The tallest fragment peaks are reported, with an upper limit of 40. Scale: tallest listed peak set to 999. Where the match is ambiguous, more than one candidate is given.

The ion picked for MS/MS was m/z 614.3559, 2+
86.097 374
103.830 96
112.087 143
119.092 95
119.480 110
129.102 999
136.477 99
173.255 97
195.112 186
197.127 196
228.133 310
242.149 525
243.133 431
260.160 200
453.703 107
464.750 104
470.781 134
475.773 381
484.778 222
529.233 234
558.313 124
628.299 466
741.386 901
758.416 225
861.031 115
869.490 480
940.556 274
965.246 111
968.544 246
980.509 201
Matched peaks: 260.16 (y2), 529.23 (b4), 628.30 (b5), 741.39 (b6), 869.49 (b7), 968.54 (b8), 484.78 (b8++), 242.15 (y2-H2O), 243.13 (y2-NH3), 475.77 (b8-H2O++), 940.56 (a8), 228.13 (internal VQ), 86.10 (immonium L/I), 112.09 (immonium R-NH3)
Possible sequences:
#1 RENEVLKVQL [99%]
Precursor error: -0.8 ppm
Matched intensity: 63%
Bonds covered: 5 of 9
From protein: Sorting nexin-29 (SNX29, Q8TEQ0)
Protein positions: 532-541
Observed mass: 1226.697 Da
Order not shown by the fragments: R1-E4, Q9-L10

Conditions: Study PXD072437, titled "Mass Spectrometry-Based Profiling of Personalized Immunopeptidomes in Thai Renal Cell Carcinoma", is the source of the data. The sample analysed here came from Homo sapiens. Recorded for this sample: material: kidney tumour tissue; clinical group: renal cell carcinoma; extract: HLA class I immunopeptides (W6/32 immunoprecipitation); fraction: 3. The samples were not digested with a protease. The instrument was Q Exactive HF.